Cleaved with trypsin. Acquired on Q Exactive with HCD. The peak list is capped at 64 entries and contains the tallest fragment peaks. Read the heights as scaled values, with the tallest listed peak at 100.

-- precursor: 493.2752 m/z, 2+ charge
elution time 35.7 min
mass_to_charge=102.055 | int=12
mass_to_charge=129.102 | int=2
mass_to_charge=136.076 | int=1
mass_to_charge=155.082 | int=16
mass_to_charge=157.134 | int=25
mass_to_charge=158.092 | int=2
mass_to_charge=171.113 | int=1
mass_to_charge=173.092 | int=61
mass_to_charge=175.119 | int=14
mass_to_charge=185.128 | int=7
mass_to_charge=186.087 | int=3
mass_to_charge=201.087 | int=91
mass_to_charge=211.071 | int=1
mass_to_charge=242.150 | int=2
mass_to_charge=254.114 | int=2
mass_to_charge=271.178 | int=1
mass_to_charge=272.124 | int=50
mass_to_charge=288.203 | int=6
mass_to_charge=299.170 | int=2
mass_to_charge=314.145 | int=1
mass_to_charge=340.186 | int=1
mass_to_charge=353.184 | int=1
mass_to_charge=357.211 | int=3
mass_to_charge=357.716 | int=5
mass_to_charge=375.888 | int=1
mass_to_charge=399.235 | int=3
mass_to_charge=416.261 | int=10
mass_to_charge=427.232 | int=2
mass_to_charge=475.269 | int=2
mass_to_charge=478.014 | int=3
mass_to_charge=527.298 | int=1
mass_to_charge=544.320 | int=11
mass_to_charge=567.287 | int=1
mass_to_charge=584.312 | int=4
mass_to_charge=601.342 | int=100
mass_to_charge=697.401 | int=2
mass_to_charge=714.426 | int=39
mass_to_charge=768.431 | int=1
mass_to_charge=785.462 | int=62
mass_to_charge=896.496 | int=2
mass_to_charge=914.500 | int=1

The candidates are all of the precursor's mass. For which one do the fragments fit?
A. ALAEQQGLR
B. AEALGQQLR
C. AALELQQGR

B, AEALGQQLR. For the b and y ions, the match counts are 5 for A, 11 for B and 3 for C.

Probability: 99%
Matched peaks: {"y1": 175.119, "y2": 288.203, "y3": 416.261, "y4": 544.320, "y5": 601.342, "y6": 714.426, "y6²⁺": 357.716, "y7": 785.462, "y8": 914.500, "b2": 201.087, "b3": 272.124, "y1-NH3": 158.092, "y2-NH3": 271.178, "y3-NH3": 399.235, "y4-NH3": 527.298, "y5-NH3": 584.312, "y6-NH3": 697.401, "y7-NH3": 768.431, "y8-H2O": 896.496, "b3-H2O": 254.114, "a2": 173.092, "internal AL-CO": 157.134, "internal LG": 171.113, "internal AL": 185.128, "internal GQ": 186.087, "internal QL": 242.150, "internal LGQ": 299.170, "internal GQQ": 314.145, "internal LGQQ": 427.232, "imm. E": 102.055}